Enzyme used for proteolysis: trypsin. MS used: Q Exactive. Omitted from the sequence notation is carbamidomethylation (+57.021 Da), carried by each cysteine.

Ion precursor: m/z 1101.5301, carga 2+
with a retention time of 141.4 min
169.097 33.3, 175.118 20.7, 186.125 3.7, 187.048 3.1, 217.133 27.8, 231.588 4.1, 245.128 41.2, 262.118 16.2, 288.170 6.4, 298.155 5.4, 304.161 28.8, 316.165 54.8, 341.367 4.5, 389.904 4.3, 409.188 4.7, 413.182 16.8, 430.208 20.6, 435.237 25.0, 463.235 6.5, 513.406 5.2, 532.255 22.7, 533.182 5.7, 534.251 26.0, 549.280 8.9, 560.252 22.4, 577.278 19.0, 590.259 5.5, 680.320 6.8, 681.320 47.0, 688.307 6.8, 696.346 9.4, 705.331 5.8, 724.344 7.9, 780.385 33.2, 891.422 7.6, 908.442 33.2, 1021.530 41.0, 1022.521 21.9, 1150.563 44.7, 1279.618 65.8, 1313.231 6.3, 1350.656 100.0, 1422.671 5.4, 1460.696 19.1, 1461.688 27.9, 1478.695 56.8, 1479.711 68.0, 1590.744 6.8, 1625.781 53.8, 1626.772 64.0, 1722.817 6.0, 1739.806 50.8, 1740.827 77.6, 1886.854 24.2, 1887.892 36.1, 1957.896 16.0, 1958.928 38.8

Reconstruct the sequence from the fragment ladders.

A precursor at m/z 1101.5301 with charge 2+ means a neutral mass of 2201.046 Da.

Reading from the C-terminal end, the y series starts at water plus a proton (19.018):
y1 175.118: +156.100 = R
y2 304.161: +129.043 = E
y4 534.251: +230.090 = possibly E + T, or M + V
y5 681.320: +147.069 = F
y6 780.385: +99.065 = V
y7 908.442: +128.057 = Q
y8 1021.530: +113.088 = L/I
y9 1150.563: +129.033 = E
y10 1279.618: +129.055 = E
y11 1350.656: +71.038 = A
y12 1478.695: +128.039 = Q
y13 1625.781: +147.086 = F
y14 1739.806: +114.025 = N
y16 1957.896: +218.090 = possibly A + F, or A + M(+15.99), or M + S
Beyond the last y ion, up to the whole peptide (MH+): 244.16 = a gap (residues unknown)

b series (read from the N-terminus; start 1.007, a proton):
b2 245.128: +244.121 = possibly F + P, or L/I + M
b3 316.165: +71.037 = A
b4 463.235: +147.070 = F
b5 577.278: +114.043 = N
b6 724.344: +147.066 = F
b? 1422.671: +698.327 = a gap (residues unknown)

Reading, N- to C-terminus: [gap 244.121]AFNFQAEELQVF[gap 230.090]ER (unresolved stretches are given as masses). L stands for leucine or isoleucine, which have the same mass.

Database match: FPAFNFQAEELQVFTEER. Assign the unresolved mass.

244.121: FP, 244.121 by calculation
230.090: TE, 230.090 by calculation
The whole peptide comes to 2201.043 Da, against 2201.046 measured.

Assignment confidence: very high, 99%
Identified fragments: {"1350.656": "y11", "1279.618": "y10", "1626.772": "y13 isotope", "1478.695": "y12", "316.165": "b3", "1625.781": "y13", "1739.806": "y14", "681.320": "y5", "1150.563": "y9", "245.128": "b2", "1021.530": "y8", "169.097": "internal PA", "780.385": "y6", "908.442": "y7", "304.161": "y2", "1461.688": "y12-NH3", "217.133": "a2", "534.251": "y4", "435.237": "a4", "1886.854": "y15", "560.252": "b5-NH3", "175.118": "y1", "430.208": "internal PAFN", "1460.696": "y12-H2O", "577.278": "b5", "262.118": "internal FN", "1957.896": "y16", "696.346": "a6", "549.280": "a5", "724.344": "b6", "891.422": "y7-NH3", "463.235": "b4", "288.170": "a3", "1722.817": "y14-NH3", "705.331": "internal PAFNFQ", "298.155": "b3-H2O", "1422.671": "b12", "409.188": "internal FNF"}